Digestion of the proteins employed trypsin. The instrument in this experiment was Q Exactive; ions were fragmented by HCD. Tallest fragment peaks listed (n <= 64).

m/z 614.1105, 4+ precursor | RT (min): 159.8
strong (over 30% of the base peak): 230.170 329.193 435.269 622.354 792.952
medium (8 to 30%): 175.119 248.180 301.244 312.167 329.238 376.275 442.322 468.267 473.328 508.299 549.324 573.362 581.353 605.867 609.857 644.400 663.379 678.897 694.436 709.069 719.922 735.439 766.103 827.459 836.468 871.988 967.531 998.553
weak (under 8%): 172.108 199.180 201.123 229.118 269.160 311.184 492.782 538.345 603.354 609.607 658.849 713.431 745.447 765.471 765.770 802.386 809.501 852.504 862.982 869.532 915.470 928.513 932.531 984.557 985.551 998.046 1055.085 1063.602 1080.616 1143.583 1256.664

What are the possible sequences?
1. [+229.1629]-VIMATNRIDILDSALLRPGR: 0.99

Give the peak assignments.
175.119 (y1) | 201.123 (int ID-28) | 229.118 (int ID) | 230.170 (tag ion) | 301.244 (a1) | 311.184 (y3-18) | 312.167 (y3-17) | 329.193 (y3) | 329.238 (b1) | 435.269 (y8(2+)) | 442.322 (b2) | 468.267 (y4-17) | 492.782 (y9(2+)) | 508.299 (b7(2+)) | 549.324 (y10(2+)) | 573.362 (b3) | 581.353 (y5-17) | 605.867 (y11(2+)) | 609.607 (parent-18(4+)) | 609.857 (parent-17(4+)) | 622.354 (b9(2+)) | 644.400 (b4) | 663.379 (y12(2+)) | 678.897 (b10(2+)) | 694.436 (y6-17) | 709.069 (y19(3+)) | 719.922 (y13(2+)) | 735.439 (b11(2+)) | 745.447 (b5) | 765.471 (y7-17) | 792.952 (b12(2+)) | 827.459 (b13-18(2+)) | 836.468 (b13(2+)) | 852.504 (y8-17) | 862.982 (b14-18(2+)) | 869.532 (y8) | 871.988 (b14(2+)) | 932.531 (y17-17(2+)) | 967.531 (y9-17) | 984.557 (y9) | 998.046 (y18-17(2+)) | 998.553 (y18-17(2+)+i) | 1080.616 (y10-17)

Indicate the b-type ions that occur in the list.
b1, b2, b3, b4, b5, b7, b9, b10, b11, b12, b13 and b14.

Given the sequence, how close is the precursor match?
-0.9 ppm, based on a calculated m/z of 614.1110.

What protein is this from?
26S proteasome regulatory subunit 8 (PSMC5, P62195), residues 291 to 310.